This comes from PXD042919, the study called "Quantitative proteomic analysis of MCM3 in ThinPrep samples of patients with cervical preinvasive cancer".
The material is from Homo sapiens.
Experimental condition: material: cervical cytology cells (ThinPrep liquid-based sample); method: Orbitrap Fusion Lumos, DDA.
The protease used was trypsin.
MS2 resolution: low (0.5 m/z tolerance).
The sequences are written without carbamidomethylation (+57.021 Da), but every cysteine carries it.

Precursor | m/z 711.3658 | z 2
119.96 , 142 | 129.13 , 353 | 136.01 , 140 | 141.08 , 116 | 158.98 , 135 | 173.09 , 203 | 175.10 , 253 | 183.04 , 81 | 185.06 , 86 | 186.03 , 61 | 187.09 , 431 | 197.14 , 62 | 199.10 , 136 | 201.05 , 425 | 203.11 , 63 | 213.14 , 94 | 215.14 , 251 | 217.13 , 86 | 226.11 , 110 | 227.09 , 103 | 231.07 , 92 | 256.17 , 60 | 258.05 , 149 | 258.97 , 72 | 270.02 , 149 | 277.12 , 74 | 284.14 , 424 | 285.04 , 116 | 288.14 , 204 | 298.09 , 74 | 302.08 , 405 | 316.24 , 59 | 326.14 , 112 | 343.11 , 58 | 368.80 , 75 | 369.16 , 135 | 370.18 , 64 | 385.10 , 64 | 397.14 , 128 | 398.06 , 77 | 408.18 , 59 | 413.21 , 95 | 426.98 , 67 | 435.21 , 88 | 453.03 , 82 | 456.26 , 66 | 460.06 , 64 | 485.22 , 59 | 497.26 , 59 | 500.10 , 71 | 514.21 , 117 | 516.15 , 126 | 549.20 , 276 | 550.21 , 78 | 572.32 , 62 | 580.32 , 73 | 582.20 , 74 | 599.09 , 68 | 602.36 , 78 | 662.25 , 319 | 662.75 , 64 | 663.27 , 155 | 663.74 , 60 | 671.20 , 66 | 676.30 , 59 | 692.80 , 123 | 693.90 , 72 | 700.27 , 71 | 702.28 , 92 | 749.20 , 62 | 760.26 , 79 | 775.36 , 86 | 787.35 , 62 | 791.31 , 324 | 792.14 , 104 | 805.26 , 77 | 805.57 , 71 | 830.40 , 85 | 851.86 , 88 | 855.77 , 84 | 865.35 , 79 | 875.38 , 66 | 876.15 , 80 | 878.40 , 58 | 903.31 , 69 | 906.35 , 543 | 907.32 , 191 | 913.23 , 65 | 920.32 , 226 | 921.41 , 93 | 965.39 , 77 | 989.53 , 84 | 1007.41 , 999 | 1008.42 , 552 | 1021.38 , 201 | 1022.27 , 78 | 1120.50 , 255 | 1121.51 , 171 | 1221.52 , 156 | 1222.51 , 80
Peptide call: none found
Precursor neutral mass: 1420.717 Da